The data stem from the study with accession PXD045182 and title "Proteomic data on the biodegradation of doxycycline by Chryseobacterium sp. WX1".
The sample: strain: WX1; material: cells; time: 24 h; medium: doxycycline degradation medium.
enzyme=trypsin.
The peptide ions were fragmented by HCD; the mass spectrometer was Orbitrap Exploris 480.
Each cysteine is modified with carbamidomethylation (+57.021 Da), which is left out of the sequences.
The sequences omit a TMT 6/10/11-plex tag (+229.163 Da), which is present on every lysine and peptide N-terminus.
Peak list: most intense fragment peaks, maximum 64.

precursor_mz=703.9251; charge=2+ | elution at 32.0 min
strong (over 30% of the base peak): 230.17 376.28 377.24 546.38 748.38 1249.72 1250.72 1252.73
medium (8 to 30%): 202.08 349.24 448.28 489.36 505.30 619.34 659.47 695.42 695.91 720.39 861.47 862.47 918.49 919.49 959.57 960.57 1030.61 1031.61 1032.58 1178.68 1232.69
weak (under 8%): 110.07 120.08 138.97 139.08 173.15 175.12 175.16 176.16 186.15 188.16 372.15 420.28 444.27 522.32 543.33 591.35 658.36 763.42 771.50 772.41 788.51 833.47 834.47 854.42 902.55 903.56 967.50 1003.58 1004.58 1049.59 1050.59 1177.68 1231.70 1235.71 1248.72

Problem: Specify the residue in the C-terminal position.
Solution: K, that is, lysine.

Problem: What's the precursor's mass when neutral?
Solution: Neutral mass: 1405.836 Da; formula: (m/z − 1.00728) × 2.

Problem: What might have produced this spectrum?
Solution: FAGNEIGLK (high, 99%)

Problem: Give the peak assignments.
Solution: 376.28 is y(1); 489.36 is y(2); 546.38 is y(3); 659.47 is y(4); 788.51 is y(5); 902.55 is y(6); 959.57 is y(7); 1030.61 is y(8); 377.24 is b(1); 448.28 is b(2); 505.30 is b(3); 619.34 is b(4); 748.38 is b(5); 861.47 is b(6); 918.49 is b(7); 349.24 is a(1); 420.28 is a(2); 591.35 is a(4); 720.39 is a(5); 833.47 is a(6); 372.15 is int AGNE; 120.08 is imm. F; 230.17 is intact tag
Looks chimeric with: VDVDNNQEISMQYGIR [z=3] - 175.12 is y(1); 444.27 is b(2); 543.33 is b(3); 658.36 is b(4); 772.41 is b(5); 854.42 is y(7); 967.50 is y(8)